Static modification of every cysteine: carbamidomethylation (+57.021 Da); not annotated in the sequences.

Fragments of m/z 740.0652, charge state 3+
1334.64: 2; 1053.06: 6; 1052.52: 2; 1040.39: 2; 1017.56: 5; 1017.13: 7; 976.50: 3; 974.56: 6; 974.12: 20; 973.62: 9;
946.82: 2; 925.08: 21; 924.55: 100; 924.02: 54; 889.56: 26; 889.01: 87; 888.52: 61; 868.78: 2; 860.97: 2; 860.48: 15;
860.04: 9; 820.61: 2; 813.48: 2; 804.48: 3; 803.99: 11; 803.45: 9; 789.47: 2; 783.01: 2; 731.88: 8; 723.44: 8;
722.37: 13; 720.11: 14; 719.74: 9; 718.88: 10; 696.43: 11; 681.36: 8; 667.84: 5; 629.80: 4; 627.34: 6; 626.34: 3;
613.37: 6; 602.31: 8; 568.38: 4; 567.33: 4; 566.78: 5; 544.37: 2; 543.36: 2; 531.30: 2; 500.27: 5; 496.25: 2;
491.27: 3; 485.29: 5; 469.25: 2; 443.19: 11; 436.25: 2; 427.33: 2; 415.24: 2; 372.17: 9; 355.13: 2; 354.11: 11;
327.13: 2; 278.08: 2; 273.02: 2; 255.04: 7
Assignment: [Carbamyl]-AASVAGLMITTEAMITELPKK
Conf.: 0.85
Modified residues: carbamylation on the N-terminus | Chemical formula: C96H168N24O31S2 | Monoisotopic mass: 2217.1749 Da | Explained intensity: 31% | Protein match: Chaperonin GroEL (groEL, A0A1E7YW66) | Residues: 507-527 | Neutral mass: 2217.174 Da | Order not shown by the fragments: V4-A5, M8-I9, T10-E17, L18-K21
Fragment ions:
255.04 b3-H2O
273.02 b3
354.11 b4-H2O or y3-H2O
372.17 y3 or b4
443.19 b5
485.29 y4
500.27 b6
613.37 b7
681.36 y12++
860.04 y15++
888.52 y16++
924.02 y17++ or b18++
973.62 y18++
1017.13 y19++
1052.52 y20++

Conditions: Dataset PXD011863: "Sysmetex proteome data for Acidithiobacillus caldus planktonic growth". Origin (species): Acidithiobacillus caldus. Experimental condition: material: planktonic cells. Protease for the digest: trypsin. Measurements were performed with LTQ Orbitrap Elite as the instrument. Fragment tolerance: 0.5 m/z.